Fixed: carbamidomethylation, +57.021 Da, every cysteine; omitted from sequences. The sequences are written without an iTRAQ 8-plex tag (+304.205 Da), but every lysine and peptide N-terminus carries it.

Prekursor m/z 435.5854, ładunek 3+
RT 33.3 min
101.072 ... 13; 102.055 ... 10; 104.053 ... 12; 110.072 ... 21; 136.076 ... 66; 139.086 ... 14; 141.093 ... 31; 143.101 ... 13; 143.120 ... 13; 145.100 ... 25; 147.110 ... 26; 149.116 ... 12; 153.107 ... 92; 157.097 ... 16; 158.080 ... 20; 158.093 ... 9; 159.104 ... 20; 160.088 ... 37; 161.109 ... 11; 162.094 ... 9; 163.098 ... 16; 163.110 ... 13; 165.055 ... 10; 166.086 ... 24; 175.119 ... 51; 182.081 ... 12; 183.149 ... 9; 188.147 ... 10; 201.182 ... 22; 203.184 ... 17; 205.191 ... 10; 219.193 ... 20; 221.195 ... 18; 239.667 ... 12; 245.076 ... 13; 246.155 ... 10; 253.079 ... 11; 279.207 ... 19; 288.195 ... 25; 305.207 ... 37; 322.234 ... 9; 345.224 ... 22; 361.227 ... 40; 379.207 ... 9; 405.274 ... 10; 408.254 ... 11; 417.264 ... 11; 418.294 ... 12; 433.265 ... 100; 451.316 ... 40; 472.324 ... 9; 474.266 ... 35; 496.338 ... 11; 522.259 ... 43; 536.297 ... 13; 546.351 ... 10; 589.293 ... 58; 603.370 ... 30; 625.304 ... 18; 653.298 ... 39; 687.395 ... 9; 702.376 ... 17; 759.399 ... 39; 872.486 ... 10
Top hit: QLGLDEVAR
P(correct): 99%
Other contenders: none
Mods: only the fixed ones; Molecular formula: C49[13C]7H97N16[15N]O18; Calculated monoisotopic mass: 1303.7403 Da; Precursor error: -4.5 ppm; Bonds covered: 8 of 8; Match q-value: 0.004; Protein: DUF885 domain-containing protein (C7M84_006195, A0A423TFI1); Organism: Penaeus vannamei; Residues the ladder does not order: none
Fragment matches:
m/z 175.119: y(1)
m/z 246.155: y(2)
m/z 345.224: y(3)
m/z 474.266: y(4)
m/z 589.293: y(5)
m/z 702.376: y(6)
m/z 759.399: y(7)
m/z 872.486: y(8)
m/z 433.265: b(1)
m/z 546.351: b(2)
m/z 603.370: b(3)
m/z 158.093: y(1)-NH3
m/z 405.274: a(1)
m/z 101.072: immonium Q
m/z 102.055: immonium E

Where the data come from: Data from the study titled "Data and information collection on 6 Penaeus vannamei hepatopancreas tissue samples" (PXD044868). The sample was taken from Penaeus vannamei. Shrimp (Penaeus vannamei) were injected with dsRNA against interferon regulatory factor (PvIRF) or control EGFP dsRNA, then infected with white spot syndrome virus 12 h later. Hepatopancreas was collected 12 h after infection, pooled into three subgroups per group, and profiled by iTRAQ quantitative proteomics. Sample details: material: hepatopancreas; treatment: white spot syndrome virus infection; time: 12 h post infection. Protein digestion was performed with trypsin. The data come from Q Exactive HF.